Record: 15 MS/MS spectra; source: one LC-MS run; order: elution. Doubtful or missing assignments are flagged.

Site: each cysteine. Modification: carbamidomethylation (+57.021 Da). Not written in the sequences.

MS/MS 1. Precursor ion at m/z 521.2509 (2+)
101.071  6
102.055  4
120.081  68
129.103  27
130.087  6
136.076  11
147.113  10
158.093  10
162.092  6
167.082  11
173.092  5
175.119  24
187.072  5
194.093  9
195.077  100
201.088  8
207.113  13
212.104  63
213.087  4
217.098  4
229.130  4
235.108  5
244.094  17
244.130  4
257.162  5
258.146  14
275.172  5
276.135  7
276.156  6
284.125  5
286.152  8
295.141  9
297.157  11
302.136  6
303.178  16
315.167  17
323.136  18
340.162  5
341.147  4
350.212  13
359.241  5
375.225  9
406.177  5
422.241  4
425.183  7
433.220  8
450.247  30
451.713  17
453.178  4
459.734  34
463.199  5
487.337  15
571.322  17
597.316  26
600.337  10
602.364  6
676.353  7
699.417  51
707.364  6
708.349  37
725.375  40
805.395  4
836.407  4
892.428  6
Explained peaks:
102.055  immonium E
120.081  immonium F
129.103  y1-H2O
130.087  y1-NH3
147.113  y1
207.113  a2
217.098  b2-H2O
235.108  b2
258.146  y2-H2O
276.156  y2
375.225  y3
676.353  y6
805.395  y7
892.428  y8
Ranked matches:
#1 FSETAEVEK picked at isotope +2 | fairly high
Formula: C45H70N10O18
Source protein: Translation initiation factor IF-3 (infC, Q8R5Y3)

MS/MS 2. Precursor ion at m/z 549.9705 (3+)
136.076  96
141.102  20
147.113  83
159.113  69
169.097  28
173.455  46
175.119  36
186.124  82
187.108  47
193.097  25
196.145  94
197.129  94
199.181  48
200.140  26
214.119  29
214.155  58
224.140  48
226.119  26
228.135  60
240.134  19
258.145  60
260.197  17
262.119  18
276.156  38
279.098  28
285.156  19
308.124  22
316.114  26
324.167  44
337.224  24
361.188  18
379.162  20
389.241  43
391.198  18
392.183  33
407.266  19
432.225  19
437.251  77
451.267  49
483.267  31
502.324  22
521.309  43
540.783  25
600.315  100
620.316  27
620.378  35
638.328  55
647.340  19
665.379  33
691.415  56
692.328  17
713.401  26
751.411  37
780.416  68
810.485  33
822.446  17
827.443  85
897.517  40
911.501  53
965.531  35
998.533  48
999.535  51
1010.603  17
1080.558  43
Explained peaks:
136.076  immonium Y
147.113  y1
214.155  a2
224.140  b2-H2O
258.145  y2-H2O
276.156  y2
337.224  b3-H2O
389.241  y3
392.183  int(DYL)
451.267  b4-H2O
483.267  y8^2+
502.324  y4
540.783  y9^2+
638.328  y11-H2O^2+
647.340  y11^2+
780.416  y6
965.531  y8
1080.558  y9
Ranked matches:
#1 QIINVDGKDYLLEK | high
Formula: C74H122N18O24
Source protein: 3-oxoacid CoA-transferase, A subunit (ctfA, D5RCS0)

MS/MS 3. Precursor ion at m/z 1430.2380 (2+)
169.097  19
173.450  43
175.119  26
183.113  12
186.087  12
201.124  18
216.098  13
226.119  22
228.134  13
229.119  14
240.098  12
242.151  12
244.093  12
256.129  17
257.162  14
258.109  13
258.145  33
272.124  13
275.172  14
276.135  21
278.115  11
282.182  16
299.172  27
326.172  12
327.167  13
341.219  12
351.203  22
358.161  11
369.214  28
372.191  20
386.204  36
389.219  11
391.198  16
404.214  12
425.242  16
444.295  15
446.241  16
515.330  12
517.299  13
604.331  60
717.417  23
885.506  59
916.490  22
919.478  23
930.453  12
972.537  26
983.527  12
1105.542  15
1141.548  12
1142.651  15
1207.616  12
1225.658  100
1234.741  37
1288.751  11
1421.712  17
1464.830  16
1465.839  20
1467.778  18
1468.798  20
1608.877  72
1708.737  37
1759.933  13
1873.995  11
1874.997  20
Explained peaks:
256.129  int(SPA)
257.162  y2-H2O
258.145  y2-NH3
275.172  y2
276.135  b2
282.182  int(PAI)
299.172  int(IGQ)
326.172  int(PEV)
369.214  int(LSPA)
372.191  b3-NH3
386.204  y3-H2O
389.219  b3
404.214  y3
446.241  b4
517.299  y4
604.331  y5
717.417  y6
885.506  y8
930.453  b8-NH3
972.537  y9
1142.651  y11
Ranked matches:
#1 QFIGQMNKPEVDSIEGLSPAISIEQK picked at isotope +1 | medium
#2 QFIGQMN[Deamidated]KPEVDSIEGLSPAISIEQK | very low
Either deamidation, or the instrument picked a heavier isotope.
Source protein: UvrABC system protein A (uvrA, D5RCJ7)

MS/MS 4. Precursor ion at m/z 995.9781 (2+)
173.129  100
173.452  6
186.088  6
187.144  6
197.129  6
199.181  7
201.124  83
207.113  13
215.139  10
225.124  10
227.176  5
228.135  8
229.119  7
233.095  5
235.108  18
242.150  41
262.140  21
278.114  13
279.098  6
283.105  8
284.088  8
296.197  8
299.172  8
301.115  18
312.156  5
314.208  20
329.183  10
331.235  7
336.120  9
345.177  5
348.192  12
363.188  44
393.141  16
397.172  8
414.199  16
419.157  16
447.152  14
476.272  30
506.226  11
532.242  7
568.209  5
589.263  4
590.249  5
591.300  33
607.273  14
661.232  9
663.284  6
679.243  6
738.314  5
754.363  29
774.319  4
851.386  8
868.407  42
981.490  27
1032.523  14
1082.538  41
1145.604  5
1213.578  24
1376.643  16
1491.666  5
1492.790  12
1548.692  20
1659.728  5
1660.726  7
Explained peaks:
173.129  a2
186.088  int(QG)
187.144  int(TL-CO)
197.129  int(TL-H2O)
199.181  int(IL-CO)
201.124  b2
215.139  int(TL)
227.176  int(IL)
228.135  int(LN)
229.119  int(DI)
233.095  int(MT)
242.150  int(LQ)
262.140  y2
278.114  int(NY)
279.098  int(DY)
296.197  b3-H2O
299.172  int(LQG)
301.115  int(QGD)
314.208  b3
329.183  int(TLN)
336.120  int(GDY)
345.177  y3-H2O
363.188  y3
393.141  int(NYD)
414.199  int(LQGD)
476.272  y4
506.226  int(LNYD)
591.300  y5
754.363  y6
851.386  y7-NH3
868.407  y7
981.490  y8
1082.538  y9
1213.578  y10
1376.643  y11
1491.666  y12
1548.692  y13
1659.728  y14-NH3
1660.726  y14-NH3 M+1
Ranked matches:
#1 SILQGDYMTLNYDITDK picked at isotope +1 | low
#2 SLLQGDYMTLNYDITDK picked at isotope +1 | low
Mass alone cannot separate the I and L versions.

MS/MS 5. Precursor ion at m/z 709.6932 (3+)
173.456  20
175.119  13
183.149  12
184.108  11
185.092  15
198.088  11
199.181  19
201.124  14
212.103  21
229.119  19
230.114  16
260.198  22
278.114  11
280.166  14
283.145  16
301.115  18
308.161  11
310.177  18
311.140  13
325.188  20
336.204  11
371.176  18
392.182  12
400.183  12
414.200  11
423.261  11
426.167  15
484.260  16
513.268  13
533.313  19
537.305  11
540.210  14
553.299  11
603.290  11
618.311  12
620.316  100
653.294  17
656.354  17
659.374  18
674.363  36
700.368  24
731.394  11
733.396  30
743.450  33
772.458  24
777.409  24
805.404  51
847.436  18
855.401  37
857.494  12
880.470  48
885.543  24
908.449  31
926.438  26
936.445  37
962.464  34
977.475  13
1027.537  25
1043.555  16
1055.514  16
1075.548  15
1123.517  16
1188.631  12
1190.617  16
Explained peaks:
260.198  y2
301.115  int(GEN)
325.188  int(NPI)
371.176  int(PIC)
484.260  int(PICI)
533.313  y4
656.354  b6-H2O
674.363  b6
743.450  y6
777.409  a7
805.404  b7
857.494  y7
908.449  a8
936.445  b8
1043.555  y9
1123.517  b10-NH3
1190.617  y10
Ranked matches:
#1 RVGPYTMMFGENPICIIK picked at isotope +1 | fairly high
Formula: C95H152N24O25S3
Source protein: Precorrin-6Y C5,15-methyltransferase (Decarboxylating), CbiT subunit (cbiT, D5RA06)

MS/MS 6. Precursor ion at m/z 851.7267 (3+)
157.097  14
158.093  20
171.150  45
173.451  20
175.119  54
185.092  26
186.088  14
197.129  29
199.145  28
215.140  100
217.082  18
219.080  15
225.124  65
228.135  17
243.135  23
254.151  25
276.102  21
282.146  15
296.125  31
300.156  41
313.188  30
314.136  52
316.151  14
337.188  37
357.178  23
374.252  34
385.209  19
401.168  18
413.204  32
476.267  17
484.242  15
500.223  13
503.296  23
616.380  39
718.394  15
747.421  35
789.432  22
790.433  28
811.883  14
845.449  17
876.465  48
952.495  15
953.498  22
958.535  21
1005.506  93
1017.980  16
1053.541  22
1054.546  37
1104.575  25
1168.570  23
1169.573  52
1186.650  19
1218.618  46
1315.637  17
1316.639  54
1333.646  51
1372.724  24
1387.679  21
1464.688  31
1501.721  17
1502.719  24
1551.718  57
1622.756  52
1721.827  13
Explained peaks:
157.097  int(SP-CO)
158.093  y1-NH3
175.119  y1
185.092  int(SP)
215.140  a2
217.082  int(SE)
219.080  int(MS)
225.124  b2-H2O
243.135  b2
276.102  int(GMS)
282.146  b3-H2O
296.125  int(PSE-H2O)
300.156  b3
314.136  int(PSE)
316.151  int(SEV)
374.252  y3
401.168  int(SPSE)
413.204  int(PSEV)
484.242  int(PSEVA)
500.223  b5-H2O
503.296  y4
616.380  y5
747.421  y6
811.883  y14^2+
876.465  y7
1005.506  y8
1017.980  y18^2+
1104.575  y9
1218.618  y10
1315.637  y11-H2O
1316.639  y11-H2O M+1
1333.646  y11
1464.688  y12
1551.718  y13
1622.756  y14
1721.827  y15
Ranked matches:
#1 ELGMSPSEVASMDNVEEMLEAKR picked at isotope +1 | high
Formula: C104H174N28O40S3
Source protein: Uncharacterized protein (HMPREF0397_2094, D5RFV9)

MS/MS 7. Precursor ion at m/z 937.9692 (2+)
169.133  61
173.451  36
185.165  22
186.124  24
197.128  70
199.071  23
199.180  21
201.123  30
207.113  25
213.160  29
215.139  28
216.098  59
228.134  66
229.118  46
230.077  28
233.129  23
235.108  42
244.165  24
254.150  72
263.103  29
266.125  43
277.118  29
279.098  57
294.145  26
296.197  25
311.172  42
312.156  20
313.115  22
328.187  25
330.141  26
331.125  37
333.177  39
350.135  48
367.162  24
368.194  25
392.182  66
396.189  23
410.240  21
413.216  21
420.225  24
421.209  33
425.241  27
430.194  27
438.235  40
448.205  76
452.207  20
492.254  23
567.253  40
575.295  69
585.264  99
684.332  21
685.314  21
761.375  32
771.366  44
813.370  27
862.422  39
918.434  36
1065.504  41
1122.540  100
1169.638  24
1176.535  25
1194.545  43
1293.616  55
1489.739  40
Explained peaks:
244.165  a3
254.150  b3-H2O
296.197  int(PVV)
311.172  int(NPV)
328.187  int(VVE)
333.177  y3
368.194  b4-H2O
410.240  int(NPVV)
425.241  int(PVVE)
430.194  y4-H2O
448.205  y4
567.253  y5-H2O
585.264  y5
684.332  y6
771.366  y7
918.434  y8
1065.504  y9
1176.535  y10-H2O
1194.545  y10
1293.616  y11
1489.739  y13
Ranked matches:
#1 GTINPVVEFFSVHN[Deamidated]GEK | high
Formula: C85H127N21O27
Source protein: DUF4198 domain-containing protein (HMPREF0397_1623, D5REI8)

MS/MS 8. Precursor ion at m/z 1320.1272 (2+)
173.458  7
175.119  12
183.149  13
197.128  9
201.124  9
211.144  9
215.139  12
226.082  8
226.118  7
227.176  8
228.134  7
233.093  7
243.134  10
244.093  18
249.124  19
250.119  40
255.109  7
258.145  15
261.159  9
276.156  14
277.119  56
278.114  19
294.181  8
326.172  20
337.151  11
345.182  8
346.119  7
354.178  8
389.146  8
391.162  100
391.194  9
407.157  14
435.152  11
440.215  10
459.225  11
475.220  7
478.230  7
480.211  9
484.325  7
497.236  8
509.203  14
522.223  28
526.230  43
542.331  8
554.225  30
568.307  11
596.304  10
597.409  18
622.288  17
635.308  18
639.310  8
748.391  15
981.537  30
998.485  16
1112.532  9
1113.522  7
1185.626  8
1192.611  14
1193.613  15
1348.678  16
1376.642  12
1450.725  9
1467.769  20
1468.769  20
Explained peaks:
249.124  a2
258.145  y2-H2O
276.156  y2
277.119  b2
326.172  int(PLD)
389.146  int(ENY-H2O)
391.162  b3
407.157  int(ENY)
440.215  int(PLDN)
478.230  int(VTYN)
497.236  int(PLDNG)
522.223  y4
526.230  a4
554.225  b4
596.304  int(PLDNGV)
635.308  y5
748.391  y6
998.485  y8
1112.532  y9
1376.642  y11
Ranked matches:
#1 FENYIPLDNGVTYNSYLIMDEK picked at isotope +1 | fairly high
#2 FENYIPLDN[Deamidated]GVTYNSYLIMDEK | very low
Either deamidation, or the instrument picked a heavier isotope.
Formula: C120H176N26O39S
Source protein: Metallo-beta-lactamase domain protein (fprA, D5RFV7)

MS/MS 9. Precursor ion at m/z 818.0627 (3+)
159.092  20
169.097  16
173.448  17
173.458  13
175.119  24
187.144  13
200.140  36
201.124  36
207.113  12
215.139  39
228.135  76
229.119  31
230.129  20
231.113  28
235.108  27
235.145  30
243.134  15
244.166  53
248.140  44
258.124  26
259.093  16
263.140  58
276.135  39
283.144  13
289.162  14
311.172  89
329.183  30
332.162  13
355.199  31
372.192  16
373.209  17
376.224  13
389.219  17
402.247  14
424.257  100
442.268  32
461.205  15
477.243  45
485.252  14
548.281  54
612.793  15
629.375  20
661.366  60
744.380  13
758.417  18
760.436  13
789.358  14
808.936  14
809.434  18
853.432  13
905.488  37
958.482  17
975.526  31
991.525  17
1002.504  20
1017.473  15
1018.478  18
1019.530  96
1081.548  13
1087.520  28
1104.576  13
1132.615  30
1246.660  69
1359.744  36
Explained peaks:
244.166  y2
355.199  y3-H2O
373.209  y3
744.380  y6
789.358  b6
958.482  y8
1017.473  b8
1018.478  b8 M+1
1087.520  y9
Ranked matches:
#1 MDRKEEIDSFLEDVEEIEPK picked at isotope +1 | fairly high
Formula: C105H167N25O40S
Source protein: Cell division protein FtsA (ftsA, D5RBA7)

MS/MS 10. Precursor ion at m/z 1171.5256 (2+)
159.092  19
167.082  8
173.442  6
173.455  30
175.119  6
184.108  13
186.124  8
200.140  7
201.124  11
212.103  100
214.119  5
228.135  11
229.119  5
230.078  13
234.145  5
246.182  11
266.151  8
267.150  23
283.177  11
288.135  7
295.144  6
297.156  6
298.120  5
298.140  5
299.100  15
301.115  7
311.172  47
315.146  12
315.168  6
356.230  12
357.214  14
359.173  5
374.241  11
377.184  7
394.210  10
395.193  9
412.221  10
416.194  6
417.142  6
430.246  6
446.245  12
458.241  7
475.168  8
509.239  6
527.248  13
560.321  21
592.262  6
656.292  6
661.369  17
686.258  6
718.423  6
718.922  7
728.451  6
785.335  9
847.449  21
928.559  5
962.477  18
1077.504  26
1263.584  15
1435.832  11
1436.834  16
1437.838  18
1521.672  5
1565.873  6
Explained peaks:
159.092  immonium W
246.182  y2
267.150  a2
295.144  b2
297.156  int(NVT-H2O)
311.172  int(PNV)
315.168  int(NVT)
356.230  y3-H2O
357.214  y3-NH3
359.173  int(FPN)
374.241  y3
412.221  int(PNVT)
416.194  int(TWQ)
417.142  int(WN[Deamidated]D)
458.241  int(FPNV)
475.168  int(TDEE)
527.248  int(PNVTD)
560.321  y4
656.292  int(PNVTDE)
661.369  y5
847.449  y6
962.477  y7
1077.504  y8
1263.584  y9
1521.672  y11
Ranked matches:
#1 FFPNVTDEEWN[Deamidated]DWTWQVK | high
Formula: C111H144N24O33
Source protein: L-lysine 2,3-aminomutase (kamA, Q8RHX4)

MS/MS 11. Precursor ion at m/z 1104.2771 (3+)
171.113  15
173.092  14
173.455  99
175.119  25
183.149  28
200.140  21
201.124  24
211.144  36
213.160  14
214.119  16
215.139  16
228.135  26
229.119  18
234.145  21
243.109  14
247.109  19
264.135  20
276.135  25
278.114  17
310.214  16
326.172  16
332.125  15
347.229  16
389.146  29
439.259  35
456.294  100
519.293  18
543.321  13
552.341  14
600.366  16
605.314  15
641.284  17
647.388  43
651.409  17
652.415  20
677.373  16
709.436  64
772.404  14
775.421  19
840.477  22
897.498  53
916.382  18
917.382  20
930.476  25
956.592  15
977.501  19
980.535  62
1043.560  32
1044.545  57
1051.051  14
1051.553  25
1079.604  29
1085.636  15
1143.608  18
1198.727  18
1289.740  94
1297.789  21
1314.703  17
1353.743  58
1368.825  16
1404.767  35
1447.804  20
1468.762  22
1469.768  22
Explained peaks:
175.119  y1
214.119  int(GGV)
310.214  int(PLV)
326.172  int(DPL)
456.294  y4
519.293  b4
543.321  b9^2+
552.341  int(PLVEI)
647.388  b5
651.409  int(PLVEIV)
652.415  y6
677.373  y13^2+
709.436  y7
775.421  y15-H2O^2+
840.477  y8
897.498  y9
956.592  b8
980.535  y10-CH4SO
1079.604  y11-CH4SO
1085.636  b9
1143.608  y11
1198.727  b10
1289.740  y13-CH4SO
1297.789  b11
1353.743  y13
1368.825  b12
1404.767  y14-CH4SO
1468.762  y14
1469.768  y14 M+1
Ranked matches:
#1 KYNLKPLVEIVATGTGGVDPLVM[Oxidation]GMGPVPAIR picked at isotope +2 | high
Formula: C149H250N38O42S2
Source protein: Acetyl-CoA C-acetyltransferase (atoB, D5RE94)

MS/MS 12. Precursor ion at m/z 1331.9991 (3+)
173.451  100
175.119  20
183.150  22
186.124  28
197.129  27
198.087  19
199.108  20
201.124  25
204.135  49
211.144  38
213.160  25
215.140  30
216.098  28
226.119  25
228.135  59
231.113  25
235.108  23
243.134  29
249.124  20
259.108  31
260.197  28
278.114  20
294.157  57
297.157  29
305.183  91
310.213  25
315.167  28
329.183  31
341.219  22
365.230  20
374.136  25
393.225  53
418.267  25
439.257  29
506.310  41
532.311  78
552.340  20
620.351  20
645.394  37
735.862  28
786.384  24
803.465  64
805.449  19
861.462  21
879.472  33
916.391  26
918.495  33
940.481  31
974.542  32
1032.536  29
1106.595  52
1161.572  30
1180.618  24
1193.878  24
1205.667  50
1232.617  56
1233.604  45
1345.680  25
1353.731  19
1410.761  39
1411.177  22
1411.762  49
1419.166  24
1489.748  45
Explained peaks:
186.124  y2-H2O
197.129  int(TI-H2O)
198.087  int(NT-H2O)
201.124  y4-NH3^2+
204.135  y2
213.160  int(VI)
215.140  int(TI)
216.098  int(NT)
228.135  int(IN)
235.108  int(YA)
294.157  b3
297.157  int(NSI-H2O)
305.183  y3
315.167  int(NSI)
329.183  int(INT)
341.219  int(INI)
365.230  a4
393.225  b4
418.267  y4
506.310  b5
532.311  y5
620.351  b6
645.394  y6
803.465  y8
861.462  b9-H2O
879.472  b9
918.495  y9
974.542  b10-H2O
1032.536  y10
1106.595  b11
1161.572  y11
1205.667  b12
1232.617  y12
1489.748  y15
Ranked matches:
#1 VGHVINTGTINVGFDNSIGMYASGVGSIAENDGTINITGK picked at isotope +1 | fairly high
Formula: C171H274N48O60S
Source protein: Autotransporter beta-domain protein (HMPREF0397_1159, D5RD74)

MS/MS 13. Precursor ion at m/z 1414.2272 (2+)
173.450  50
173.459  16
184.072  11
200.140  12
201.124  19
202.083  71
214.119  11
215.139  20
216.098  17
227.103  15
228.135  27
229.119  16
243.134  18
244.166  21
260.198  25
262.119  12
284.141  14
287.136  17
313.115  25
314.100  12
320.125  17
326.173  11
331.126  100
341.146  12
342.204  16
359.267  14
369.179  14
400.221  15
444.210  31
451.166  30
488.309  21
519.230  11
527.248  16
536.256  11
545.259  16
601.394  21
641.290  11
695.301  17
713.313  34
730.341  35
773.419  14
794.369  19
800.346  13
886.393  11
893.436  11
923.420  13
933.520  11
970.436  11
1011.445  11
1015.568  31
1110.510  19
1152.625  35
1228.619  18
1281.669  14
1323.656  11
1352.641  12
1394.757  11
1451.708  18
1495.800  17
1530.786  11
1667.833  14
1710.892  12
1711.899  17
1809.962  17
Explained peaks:
184.072  b2-H2O
201.124  int(SI)
202.083  b2
214.119  int(VN)
215.139  int(IT)
216.098  int(TN)
229.119  int(EV)
243.134  int(EI)
260.198  y2
287.136  int(TNA)
313.115  b3-H2O
314.100  b3-NH3
331.126  b3
342.204  int(EVL)
359.267  y3
400.221  int(ITNA)
444.210  b4
488.309  y4
527.248  b5-H2O
545.259  b5
601.394  y5
641.290  b6-H2O
713.313  b7-NH3
730.341  b7
800.346  b8-NH3
886.393  b9-H2O
1015.568  y9
1152.625  y10
1281.669  y11
1394.757  y12
1495.800  y13
1710.892  y15
1711.899  y15 M+1
1809.962  y16
Ranked matches:
#1 NSEITNASSIVNTTLEHGEEVLEVIK picked at isotope +1 | high
Formula: C120H200N32O46
Source protein: Peptidase S8/S53 domain-containing protein (HMPREF0397_0469, D5RB84)

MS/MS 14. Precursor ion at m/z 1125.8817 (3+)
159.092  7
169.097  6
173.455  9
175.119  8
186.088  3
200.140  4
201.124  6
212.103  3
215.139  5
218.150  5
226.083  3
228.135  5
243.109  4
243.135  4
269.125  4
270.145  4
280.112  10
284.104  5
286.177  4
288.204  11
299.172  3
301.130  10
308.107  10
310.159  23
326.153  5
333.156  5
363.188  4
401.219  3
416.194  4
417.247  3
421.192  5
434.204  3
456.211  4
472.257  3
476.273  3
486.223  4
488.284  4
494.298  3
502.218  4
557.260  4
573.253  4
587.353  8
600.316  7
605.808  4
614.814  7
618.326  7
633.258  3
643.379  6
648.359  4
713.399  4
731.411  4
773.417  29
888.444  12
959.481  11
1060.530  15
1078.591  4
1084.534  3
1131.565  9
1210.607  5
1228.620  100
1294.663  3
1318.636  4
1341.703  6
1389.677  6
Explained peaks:
159.092  immonium W
200.140  y2-H2O
201.124  y2-NH3
218.150  y2
284.104  b2-NH3
301.130  b2
494.298  y4
1078.591  y10
1294.663  y12
1318.636  y24-NH3^2+
Ranked matches:
#1 WNIYSGSLTWMAN[Deamidated]IAQNQTDGTIQNAYLAK picked at isotope +2 | very low
#2 WNIYSGSLTWMANIAQN[Deamidated]QTDGTIQNAYLAK picked at isotope +2 | very low
#3 WNIYSGSLTWMANIAQNQTDGTIQNAYLAK picked at isotope +3 | very low
Either deamidation, or the instrument picked a heavier isotope.

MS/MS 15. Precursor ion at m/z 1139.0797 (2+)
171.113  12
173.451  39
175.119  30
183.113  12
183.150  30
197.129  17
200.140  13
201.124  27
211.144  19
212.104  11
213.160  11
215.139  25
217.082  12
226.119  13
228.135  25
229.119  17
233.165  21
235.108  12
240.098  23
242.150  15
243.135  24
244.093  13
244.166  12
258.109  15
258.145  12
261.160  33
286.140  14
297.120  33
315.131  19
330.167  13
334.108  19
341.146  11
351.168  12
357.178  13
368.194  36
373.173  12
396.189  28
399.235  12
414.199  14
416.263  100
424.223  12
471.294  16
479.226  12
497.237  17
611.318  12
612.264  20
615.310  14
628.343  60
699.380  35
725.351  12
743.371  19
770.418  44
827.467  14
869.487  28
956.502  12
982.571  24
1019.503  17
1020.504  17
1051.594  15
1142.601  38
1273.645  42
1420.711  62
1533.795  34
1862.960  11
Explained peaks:
171.113  int(VA)
175.119  y1
183.113  int(VT-H2O)
201.124  int(VT)
213.160  int(LV)
217.082  int(TD)
229.119  int(DI)
233.165  int(IF-CO)
240.098  b2-H2O
242.150  int(VAA)
258.109  b2
258.145  int(GVT)
261.160  int(IF)
286.140  int(DGI)
297.120  b3-H2O
315.131  b3
330.167  int(TDI)
341.146  int(APDG)
357.178  int(DGIA)
373.173  int(GVTD)
396.189  b4-H2O
399.235  y4-NH3
414.199  b4
416.263  y4
497.237  b5-H2O
611.318  y6-NH3
612.264  b6-H2O
628.343  y6
699.380  y7
725.351  b7-H2O
770.418  y8
869.487  y9
982.571  y10
1142.601  y11
1273.645  y12
1420.711  y13
1533.795  y14
1862.960  y17
Ranked matches:
#1 EQGVTDIIFMCLVAAPDGIAR picked at isotope +1 | high
Formula: C99H162N26O31S2
Source protein: Uracil phosphoribosyltransferase (upp, Q8RG35)

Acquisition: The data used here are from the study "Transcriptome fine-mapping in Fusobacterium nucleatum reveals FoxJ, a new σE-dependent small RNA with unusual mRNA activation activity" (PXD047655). The sample material stems from Fusobacterium nucleatum subsp. nucleatum ATCC 23726. Sample details: strain: ATCC 23726; material: cells; genome: NZ_CP028109.1. Enzymatic digestion was performed using trypsin. Fragment spectra were generated by HCD and measured on Orbitrap Fusion.